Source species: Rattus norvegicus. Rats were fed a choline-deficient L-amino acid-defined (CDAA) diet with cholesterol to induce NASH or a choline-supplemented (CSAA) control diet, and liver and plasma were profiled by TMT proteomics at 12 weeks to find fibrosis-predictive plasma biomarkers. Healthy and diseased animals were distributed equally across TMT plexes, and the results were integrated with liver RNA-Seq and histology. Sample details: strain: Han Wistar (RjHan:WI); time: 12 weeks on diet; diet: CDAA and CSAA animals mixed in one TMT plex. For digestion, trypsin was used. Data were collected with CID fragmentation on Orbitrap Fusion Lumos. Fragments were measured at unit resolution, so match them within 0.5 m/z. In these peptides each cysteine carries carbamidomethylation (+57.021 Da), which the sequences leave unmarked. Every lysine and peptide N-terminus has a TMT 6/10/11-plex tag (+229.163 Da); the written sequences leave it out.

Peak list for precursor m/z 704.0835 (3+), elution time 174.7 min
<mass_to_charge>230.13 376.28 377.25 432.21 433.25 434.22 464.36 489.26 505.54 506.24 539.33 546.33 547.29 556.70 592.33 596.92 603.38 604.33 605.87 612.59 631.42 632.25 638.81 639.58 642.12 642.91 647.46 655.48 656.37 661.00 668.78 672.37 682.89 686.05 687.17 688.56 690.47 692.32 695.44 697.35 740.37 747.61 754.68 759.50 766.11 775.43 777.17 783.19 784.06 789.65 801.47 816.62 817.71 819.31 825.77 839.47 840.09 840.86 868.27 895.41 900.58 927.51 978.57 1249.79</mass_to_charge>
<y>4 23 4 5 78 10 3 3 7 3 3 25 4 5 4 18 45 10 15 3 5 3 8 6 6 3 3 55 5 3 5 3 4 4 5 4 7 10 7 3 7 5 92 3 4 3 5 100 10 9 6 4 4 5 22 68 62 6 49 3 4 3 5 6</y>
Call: GLHQDFPSVVVVGLGK, 99%
Modifications: only the fixed ones
Molecular formula: C92[13C]8H162N22[15N]2O25
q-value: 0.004
Protein: Cytosol aminopeptidase (Lap3, Q68FS4)
Protein positions: 88-103
Species: Rattus norvegicus
Neutral mass: 2109.229 Da
Interpreted peaks: 376.28 -> y1, 377.25 -> y1 M+1, 433.25 -> y2, 434.22 -> y2 M+1, 546.33 -> y3, 547.29 -> y3 M+1, 592.33 -> y10^2, 596.92 -> b9-18^2, 603.38 -> y4, 604.33 -> y4 M+1, 605.87 -> b9^2, 655.48 -> b10^2, 754.68 -> b12^2, 783.19 -> b13^2, 801.47 -> y6, 839.47 -> b14^2, 868.27 -> b15^2, 900.58 -> y7, 927.51 -> b6